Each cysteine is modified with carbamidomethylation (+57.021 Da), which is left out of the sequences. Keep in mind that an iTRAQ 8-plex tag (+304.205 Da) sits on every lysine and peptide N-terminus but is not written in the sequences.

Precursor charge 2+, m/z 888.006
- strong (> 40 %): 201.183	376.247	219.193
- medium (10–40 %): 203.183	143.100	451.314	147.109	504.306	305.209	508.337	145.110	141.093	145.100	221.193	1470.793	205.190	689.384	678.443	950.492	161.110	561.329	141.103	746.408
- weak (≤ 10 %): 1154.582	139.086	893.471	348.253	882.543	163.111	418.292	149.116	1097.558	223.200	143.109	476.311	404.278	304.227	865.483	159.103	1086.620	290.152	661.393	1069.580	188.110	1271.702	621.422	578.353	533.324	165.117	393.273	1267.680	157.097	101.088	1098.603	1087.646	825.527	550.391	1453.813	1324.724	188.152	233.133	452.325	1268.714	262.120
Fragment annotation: 451.314 (y1 +K); 508.337 (y2 +G); 621.422 (y3 +L); 678.443 (y4 +G); 882.543 (y6 +GF); 1086.620 (y8 +GF); 1271.702 (y10 +GQ); 376.247 (b1 +A); 504.306 (b2 +Q); 561.329 (b3 +G); 689.384 (b4 +Q); 746.408 (b5 +G); 893.471 (b6 +F); 950.492 (b7 +G); 1097.558 (b8 +F); 1154.582 (b9 +G); 1267.680 (b10 +L); 1069.580 (y8-NH3); 348.253 (a1); 476.311 (a2); 533.324 (a3); 661.393 (a4); 865.483 (a6); 305.209 (tag ion)
Candidates: {"AQGQGFGFGLGK": 0.99}
Modifications: only the fixed ones
Formula: C67[13C]14H127N21[15N]2O21
Calculated mass: 1773.9987 Da
Intensity explained: 38%
Cleavages seen: 11 of 11
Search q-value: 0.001
Protein match: Nucleoid-associated protein MAE_23910 (MAE_23910, B0JH61)
Taxon: Microcystis aeruginosa
Precursor neutral mass: 1773.997 Da

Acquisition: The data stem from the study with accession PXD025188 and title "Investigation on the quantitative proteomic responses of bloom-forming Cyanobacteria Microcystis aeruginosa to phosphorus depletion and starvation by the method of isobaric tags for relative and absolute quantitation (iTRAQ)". Derived from Microcystis aeruginosa. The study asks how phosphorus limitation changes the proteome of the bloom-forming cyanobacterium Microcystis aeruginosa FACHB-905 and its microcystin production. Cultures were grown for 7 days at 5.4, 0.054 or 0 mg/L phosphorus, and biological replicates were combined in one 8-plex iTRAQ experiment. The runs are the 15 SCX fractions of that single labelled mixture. The sample: strain: FACHB-905; material: cells; medium: BG-11 with varied phosphorus; time: 7 days; mixed conditions: phosphorus 5.4 mg/L (2 replicates), 0.054 mg/L (3 replicates), 0 mg/L (3 replicates); fraction: SCX fraction 7. Digestion was done with trypsin. Which instrument and fragmentation? Q Exactive HF and HCD.